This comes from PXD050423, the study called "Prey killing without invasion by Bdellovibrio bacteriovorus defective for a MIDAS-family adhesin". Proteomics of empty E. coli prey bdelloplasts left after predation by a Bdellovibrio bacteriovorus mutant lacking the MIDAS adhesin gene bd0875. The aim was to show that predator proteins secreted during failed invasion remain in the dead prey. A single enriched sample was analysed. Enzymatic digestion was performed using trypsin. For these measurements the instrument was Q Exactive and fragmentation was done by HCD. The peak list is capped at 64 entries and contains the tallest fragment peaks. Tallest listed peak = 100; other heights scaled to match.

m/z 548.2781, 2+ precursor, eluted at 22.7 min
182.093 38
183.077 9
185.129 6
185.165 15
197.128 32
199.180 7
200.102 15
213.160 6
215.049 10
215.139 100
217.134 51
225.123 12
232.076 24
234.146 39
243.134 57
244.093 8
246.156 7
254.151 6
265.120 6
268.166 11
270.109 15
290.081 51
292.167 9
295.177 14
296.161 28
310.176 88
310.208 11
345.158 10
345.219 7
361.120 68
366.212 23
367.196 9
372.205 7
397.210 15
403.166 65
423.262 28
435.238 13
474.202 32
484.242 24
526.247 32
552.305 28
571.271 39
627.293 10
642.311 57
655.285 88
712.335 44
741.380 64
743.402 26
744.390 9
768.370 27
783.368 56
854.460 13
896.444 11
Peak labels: 310.176 y2, 423.262 y3, 552.305 y4, 712.335 y5, 783.368 y6, 896.444 y7, 484.242 y8^2+, 200.102 b2, 292.167 y2-H2O, 182.093 b2-H2O, 183.077 b2-NH3, 295.177 b3-H2O, 296.161 b3-NH3, 366.212 b4-H2O, 367.196 b4-NH3, 526.247 b5-H2O, 655.285 b6-H2O, 768.370 b7-H2O, 345.158 LAC(+57.02) internal, 361.120 AC(+57.02)E internal, 403.166 C(+57.02)EL internal, 474.202 LAC(+57.02)E internal
First choice: QALAC(+57.02)ELYK
Probability correct: 0.99
Alternatives: none
Mods: carbamidomethylation on C5
Calculated mass: 1094.5430 Da
Precursor error: -1.3 ppm
Matched intensity: 50%
Observed mass: 1094.542 Da
Termini: one end was not made by the enzyme
Order not fixed by the main ion series: Y8-K9